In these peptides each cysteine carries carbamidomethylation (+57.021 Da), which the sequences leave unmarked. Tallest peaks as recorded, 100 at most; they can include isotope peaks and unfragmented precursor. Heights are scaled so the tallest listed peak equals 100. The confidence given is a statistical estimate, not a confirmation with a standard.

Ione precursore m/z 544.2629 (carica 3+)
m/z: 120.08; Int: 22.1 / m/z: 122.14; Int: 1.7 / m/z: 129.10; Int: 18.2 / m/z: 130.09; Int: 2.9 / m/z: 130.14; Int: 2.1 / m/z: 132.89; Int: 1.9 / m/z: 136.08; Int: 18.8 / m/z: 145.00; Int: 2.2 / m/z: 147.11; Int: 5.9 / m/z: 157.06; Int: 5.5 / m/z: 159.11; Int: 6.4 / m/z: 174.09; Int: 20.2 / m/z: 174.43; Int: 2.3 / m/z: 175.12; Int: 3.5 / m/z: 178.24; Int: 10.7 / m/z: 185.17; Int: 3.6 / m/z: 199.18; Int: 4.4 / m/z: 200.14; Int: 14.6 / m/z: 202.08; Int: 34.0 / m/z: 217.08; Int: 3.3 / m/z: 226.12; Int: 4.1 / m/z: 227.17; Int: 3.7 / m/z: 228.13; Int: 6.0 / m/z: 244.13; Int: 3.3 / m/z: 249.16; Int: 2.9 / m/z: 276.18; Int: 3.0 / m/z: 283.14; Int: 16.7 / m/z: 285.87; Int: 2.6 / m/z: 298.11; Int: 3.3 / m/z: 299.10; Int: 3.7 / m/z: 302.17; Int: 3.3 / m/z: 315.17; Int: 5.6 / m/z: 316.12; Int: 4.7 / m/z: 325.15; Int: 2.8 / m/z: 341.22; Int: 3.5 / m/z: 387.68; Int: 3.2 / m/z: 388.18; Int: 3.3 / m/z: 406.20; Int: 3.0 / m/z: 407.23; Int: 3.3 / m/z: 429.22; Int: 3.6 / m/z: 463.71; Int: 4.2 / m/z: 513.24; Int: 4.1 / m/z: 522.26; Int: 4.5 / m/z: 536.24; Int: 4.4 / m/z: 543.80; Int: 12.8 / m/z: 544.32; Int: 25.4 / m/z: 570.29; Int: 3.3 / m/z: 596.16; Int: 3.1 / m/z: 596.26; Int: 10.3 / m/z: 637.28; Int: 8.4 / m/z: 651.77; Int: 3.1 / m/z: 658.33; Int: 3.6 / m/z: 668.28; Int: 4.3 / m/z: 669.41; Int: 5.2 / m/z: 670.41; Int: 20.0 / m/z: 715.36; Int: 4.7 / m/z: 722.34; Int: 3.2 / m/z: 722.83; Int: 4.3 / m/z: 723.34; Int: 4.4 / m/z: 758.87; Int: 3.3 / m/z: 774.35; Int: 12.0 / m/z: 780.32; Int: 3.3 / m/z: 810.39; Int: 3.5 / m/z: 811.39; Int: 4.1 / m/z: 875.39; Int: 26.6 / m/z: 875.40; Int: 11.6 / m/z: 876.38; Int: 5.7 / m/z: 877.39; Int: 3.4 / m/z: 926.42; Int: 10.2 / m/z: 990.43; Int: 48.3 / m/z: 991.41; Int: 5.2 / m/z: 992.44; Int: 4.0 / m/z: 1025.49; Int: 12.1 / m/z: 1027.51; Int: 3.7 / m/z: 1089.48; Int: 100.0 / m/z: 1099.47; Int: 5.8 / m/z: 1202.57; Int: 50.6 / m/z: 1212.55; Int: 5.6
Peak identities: 147.11 y1 +K, 407.23 y3 +M[Oxidation]L, 522.26 y4 +D, 637.28 y5 +D, 774.35 y6 +H, 387.68 y6++, 875.39 y7 +T, 990.43 y8 +D, 1089.48 y9 +V, 1202.57 y10 +I, 658.33 y11++ +I, 715.36 y12++ +N, 758.87 y13++ +S, 202.08 b2 +NS, 316.12 b3 +N, 429.22 b4 +I, 129.10 y1-H2O, 130.09 y1-NH3, 926.42 y8-CH4SO, 1025.49 y9-CH4SO, 536.24 y9-H2O++, 298.11 b3-H2O, 299.10 b3-NH3, 174.09 a2, 199.18 II-CO internal, 200.14 NI-CO internal, 217.08 DT internal, 227.17 II internal, 228.13 NI internal, 315.17 SNI internal, 341.22 NII internal, 388.18 y6++ isotope
Putative IDs:
* NSNIIVDTHDDM[Oxidation]LK | 99%
Chemical formula: C67H111N19O26S
Matched intensity: 60%
Bonds covered: 12 of 13
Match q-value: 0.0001
Measured neutral mass: 1629.767 Da
Residues the ladder does not order: M12-L13

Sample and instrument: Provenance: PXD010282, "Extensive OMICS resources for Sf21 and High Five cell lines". Species in the dataset: Spodoptera frugiperda and Trichoplusia ni. Sample conditions: strain: High Five; material: cells; extract: tryptic peptides, high pH reversed-phase prefractionated; method: MaxQuant Andromeda peak list, HCD FTMS. Proteins were digested with trypsin. Charge deconvolution was applied to those fragments whose charge was readable.